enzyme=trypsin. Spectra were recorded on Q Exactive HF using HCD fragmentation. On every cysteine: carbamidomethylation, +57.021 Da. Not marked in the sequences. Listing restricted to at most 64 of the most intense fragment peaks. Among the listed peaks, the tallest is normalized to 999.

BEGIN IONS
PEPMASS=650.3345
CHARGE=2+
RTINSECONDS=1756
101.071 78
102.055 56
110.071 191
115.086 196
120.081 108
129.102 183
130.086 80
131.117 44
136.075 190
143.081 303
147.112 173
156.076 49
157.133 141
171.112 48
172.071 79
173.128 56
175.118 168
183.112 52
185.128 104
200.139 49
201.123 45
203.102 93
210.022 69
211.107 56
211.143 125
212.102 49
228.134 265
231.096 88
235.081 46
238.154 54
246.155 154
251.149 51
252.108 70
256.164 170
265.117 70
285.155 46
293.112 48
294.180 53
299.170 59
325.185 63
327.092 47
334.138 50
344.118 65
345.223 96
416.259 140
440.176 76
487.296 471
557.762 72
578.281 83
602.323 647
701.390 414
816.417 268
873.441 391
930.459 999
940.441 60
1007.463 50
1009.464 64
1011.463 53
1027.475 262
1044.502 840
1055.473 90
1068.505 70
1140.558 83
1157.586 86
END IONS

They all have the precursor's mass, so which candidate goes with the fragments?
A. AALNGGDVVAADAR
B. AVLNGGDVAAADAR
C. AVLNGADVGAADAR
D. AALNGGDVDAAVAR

The answer is D.

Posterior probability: 99%
Assignments:
- a2, 115.086
- b2, 143.081
- internal AL-CO, 157.133
- internal AV, 171.112
- internal NG, 172.071
- y1, 175.118
- internal AL, 185.128
- internal LN-CO, 200.139
- internal LN, 228.134
- b3-H2O, 238.154
- y2, 246.155
- b3, 256.164
- internal LNG, 285.155
- internal ALN, 299.170
- internal NGGD, 344.118
- y3, 345.223
- y4, 416.259
- y5, 487.296
- y6, 602.323
- y7, 701.390
- y8, 816.417
- y9, 873.441
- y10, 930.459
- y11-NH3, 1027.475
- y11, 1044.502
- y12-NH3, 1140.558
- y12, 1157.586